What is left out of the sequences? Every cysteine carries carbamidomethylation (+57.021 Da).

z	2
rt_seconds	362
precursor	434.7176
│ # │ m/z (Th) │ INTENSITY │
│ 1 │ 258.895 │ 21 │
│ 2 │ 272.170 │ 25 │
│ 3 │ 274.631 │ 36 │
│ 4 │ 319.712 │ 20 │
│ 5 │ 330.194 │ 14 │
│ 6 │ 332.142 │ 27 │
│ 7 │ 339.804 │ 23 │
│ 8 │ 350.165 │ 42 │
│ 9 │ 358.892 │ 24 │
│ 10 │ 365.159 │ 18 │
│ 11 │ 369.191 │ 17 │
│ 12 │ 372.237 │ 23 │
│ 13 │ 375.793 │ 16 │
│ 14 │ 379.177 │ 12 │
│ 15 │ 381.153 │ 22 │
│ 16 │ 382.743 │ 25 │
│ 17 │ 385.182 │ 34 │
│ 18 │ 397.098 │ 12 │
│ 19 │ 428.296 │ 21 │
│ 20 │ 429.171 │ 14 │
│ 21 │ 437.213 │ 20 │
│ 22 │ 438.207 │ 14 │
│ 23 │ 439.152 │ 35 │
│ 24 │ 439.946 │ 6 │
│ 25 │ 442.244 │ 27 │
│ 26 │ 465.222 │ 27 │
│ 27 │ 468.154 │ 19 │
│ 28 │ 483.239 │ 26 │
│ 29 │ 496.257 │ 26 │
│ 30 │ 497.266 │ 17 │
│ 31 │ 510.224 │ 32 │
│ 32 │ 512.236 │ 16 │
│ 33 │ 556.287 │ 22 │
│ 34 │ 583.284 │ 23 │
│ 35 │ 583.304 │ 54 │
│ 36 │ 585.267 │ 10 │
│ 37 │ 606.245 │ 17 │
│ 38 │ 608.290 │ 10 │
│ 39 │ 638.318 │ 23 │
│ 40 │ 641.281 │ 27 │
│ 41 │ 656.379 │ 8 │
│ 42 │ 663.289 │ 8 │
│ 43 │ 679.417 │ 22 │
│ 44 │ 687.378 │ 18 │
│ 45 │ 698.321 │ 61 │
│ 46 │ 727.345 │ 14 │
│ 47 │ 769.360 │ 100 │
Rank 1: VADSHSPR
P(correct): 99%
Close rivals: none in contention
Molecular formula: C35H57N13O13; Calculated mass: 867.4199 Da; Precursor mass error: +0.9 ppm; Bond coverage: 6 of 7; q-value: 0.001; Measured neutral mass: 867.421 Da; Termini: one end was not made by the enzyme
Explained peaks: {"y_2": 272.17, "y_4": 496.26, "y_5": 583.30, "y_6": 698.32, "y_7": 769.36, "y_7^2": 385.18, "b_5": 510.22}

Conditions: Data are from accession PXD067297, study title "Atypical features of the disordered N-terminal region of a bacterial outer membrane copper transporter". The sample comes from Caulobacter vibrioides NA1000. Sample conditions: strain: NA1000; medium: PYE. Digestion enzyme: trypsin. Which instrument? timsTOF Pro.